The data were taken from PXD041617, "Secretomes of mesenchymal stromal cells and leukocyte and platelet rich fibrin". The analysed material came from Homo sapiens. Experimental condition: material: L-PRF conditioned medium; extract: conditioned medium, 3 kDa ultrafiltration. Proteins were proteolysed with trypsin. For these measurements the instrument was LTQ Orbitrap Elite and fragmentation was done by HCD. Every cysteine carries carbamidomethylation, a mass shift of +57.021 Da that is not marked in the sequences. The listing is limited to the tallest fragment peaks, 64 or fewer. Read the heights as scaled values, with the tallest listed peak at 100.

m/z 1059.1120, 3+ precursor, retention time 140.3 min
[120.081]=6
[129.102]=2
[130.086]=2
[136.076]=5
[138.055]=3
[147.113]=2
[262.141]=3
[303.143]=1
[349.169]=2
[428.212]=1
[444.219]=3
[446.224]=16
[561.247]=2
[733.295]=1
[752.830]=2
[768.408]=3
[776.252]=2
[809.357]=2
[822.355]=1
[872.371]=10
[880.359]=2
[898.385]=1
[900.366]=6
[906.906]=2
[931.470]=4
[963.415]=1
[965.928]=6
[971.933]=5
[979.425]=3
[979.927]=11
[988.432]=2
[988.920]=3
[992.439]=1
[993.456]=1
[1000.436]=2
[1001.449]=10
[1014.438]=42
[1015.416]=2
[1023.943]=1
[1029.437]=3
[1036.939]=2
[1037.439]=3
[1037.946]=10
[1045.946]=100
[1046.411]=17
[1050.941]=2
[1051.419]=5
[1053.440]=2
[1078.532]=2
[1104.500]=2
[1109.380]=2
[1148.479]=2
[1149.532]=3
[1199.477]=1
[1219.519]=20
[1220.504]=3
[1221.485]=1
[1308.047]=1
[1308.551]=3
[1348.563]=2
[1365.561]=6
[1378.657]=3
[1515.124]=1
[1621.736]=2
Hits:
1. YRLTYAYFAGGDAGDAFDGFDFGDDPSDK plus a sodium ion in place of a proton (+21.982 Da), site not determined (0.40)
Neutral mass: 3174.314 Da
Ions assigned:
120.081  imm(F)
129.102  y1-H2O
130.086  y1-NH3
136.076  imm(Y)
147.113  y1
262.141  y2
303.143  b2-NH3
349.169  y3
428.212  y4-H2O
446.224  y4
561.247  y5
733.295  y7
768.408  b6
880.359  y8
931.470  b7
979.927  b18-H2O 2+
988.920  b18 2+
1053.440  prec-NH3 3+
1078.532  b8
1148.479  b21 2+
1199.477  y11
1308.047  b24 2+
1308.551  b24 2+ M+1
1365.561  b25 2+
1378.657  b12
1515.124  b28 2+
1621.736  b15